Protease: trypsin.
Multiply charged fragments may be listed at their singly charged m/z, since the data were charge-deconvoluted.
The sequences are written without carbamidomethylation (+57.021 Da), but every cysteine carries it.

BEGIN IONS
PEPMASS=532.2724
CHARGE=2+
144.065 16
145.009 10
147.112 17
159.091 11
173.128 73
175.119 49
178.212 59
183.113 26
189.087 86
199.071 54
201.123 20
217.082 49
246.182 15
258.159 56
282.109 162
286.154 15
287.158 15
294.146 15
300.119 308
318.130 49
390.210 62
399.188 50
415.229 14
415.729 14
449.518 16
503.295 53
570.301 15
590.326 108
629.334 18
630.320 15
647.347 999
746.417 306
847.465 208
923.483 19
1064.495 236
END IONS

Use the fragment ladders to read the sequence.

The precursor sits at m/z 532.2724 with charge 2+, so the neutral mass is 1062.530 Da.

Take water plus a proton (19.018) as the start and read the y series from the C-terminus:
y1 175.119: +156.101 = R
y3 390.210: +215.091 = possibly N + T, or Q + S (order not shown)
y4 503.295: +113.085 = L/I
y5 590.326: +87.031 = S
y6 647.347: +57.021 = G
y7 746.417: +99.070 = V
y8 847.465: +101.048 = T
From the final y ion to the whole peptide (MH+): 216.07 = possibly D + T, or E + S (order not shown)

b series, N-terminal residue first, counted from a proton (1.007):
b2 217.082: +216.075 = possibly D + T, or E + S (order not shown)
b3 318.130: +101.048 = T

Sequence with mass gaps: <gap 216.075>TVGSL<gap 215.091>R. L stands for leucine or isoleucine, which have the same mass.

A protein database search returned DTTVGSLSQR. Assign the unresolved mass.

DT accounts for the 216.075 gap (calc. 216.075).
SQ accounts for the 215.091 gap (calc. 215.091).
Peptide mass: 1062.531 Da (calculated).

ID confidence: 0.99
Fragment assignments: 175.119: y1, 390.210: y3, 503.295: y4, 590.326: y5, 647.347: y6, 746.417: y7, 847.465: y8, 217.082: b2, 318.130: b3, 286.154: y2-NH3, 629.334: y6-H2O, 630.320: y6-NH3, 415.229: y8-H2O^2, 199.071: b2-H2O, 300.119: b3-H2O, 399.188: b4-H2O, 189.087: a2, 173.128: int(TV-CO), 183.113: int(TV-H2O), 201.123: int(TV), 415.729: y8-H2O^2 M+1